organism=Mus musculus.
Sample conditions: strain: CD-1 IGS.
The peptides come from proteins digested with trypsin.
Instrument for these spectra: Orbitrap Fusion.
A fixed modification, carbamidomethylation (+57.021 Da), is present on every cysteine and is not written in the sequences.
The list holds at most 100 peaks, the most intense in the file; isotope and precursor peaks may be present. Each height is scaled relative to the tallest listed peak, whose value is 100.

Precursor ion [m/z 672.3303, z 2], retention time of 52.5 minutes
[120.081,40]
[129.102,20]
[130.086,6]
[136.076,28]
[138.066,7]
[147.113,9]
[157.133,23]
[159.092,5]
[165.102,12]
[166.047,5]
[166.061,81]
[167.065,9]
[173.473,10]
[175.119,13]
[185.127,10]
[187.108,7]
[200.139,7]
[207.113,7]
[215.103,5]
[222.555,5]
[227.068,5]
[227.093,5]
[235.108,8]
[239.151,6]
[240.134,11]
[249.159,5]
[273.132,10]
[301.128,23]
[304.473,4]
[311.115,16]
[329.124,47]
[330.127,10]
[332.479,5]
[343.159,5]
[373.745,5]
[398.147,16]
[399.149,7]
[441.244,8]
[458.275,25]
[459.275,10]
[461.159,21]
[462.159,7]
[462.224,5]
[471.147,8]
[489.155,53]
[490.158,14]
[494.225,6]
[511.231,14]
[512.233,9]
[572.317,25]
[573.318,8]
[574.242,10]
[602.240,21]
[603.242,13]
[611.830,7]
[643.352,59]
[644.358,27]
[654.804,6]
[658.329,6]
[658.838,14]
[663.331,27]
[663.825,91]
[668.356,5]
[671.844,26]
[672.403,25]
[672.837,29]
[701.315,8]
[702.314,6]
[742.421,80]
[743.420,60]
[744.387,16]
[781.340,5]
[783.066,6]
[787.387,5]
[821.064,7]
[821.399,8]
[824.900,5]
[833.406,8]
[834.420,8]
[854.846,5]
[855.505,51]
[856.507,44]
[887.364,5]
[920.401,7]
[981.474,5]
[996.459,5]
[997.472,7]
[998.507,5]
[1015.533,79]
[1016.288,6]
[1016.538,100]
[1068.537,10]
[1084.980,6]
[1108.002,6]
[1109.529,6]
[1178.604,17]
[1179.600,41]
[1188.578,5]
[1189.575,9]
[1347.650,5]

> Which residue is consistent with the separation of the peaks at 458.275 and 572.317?
Subtraction gives 114.042, which matches the residue mass of asparagine (N) (114.043).

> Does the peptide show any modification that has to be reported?
Yes, formylation on the N-terminus.

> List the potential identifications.
(+27.99)-HYCIVANPVSR
Probability: 0.90
Not ruled out: -

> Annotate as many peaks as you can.
136.076 imm(Y), 138.066 a1, 166.061 b1, 167.065 b1 13C, 175.119 y1, 187.108 internal VS, 301.128 a2, 311.115 b2-H2O, 329.124 b2, 330.127 b2 13C, 441.244 y4-NH3, 458.275 y4, 459.275 y4 13C, 461.159 a3, 462.159 a3 13C, 471.147 b3-H2O, 489.155 b3, 490.158 b3 13C, 572.317 y5, 573.318 y5 13C, 574.242 a4, 602.240 b4, 603.242 b4 13C, 643.352 y6, 644.358 y6 13C, 663.331 prec-H2O 2+, 701.315 b5, 702.314 b5 13C, 742.421 y7, 743.420 y7 13C, 855.505 y8, 856.507 y8 13C, 998.507 y9-NH3, 1015.533 y9, 1016.538 y9 13C, 1178.604 y10

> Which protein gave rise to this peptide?
Major vault protein (Mvp, Q9EQK5), residues 57 to 67.

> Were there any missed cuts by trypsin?
No missed cleavages.

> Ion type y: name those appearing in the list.
y1, y4, y5, y6, y7, y8, y9 and y10.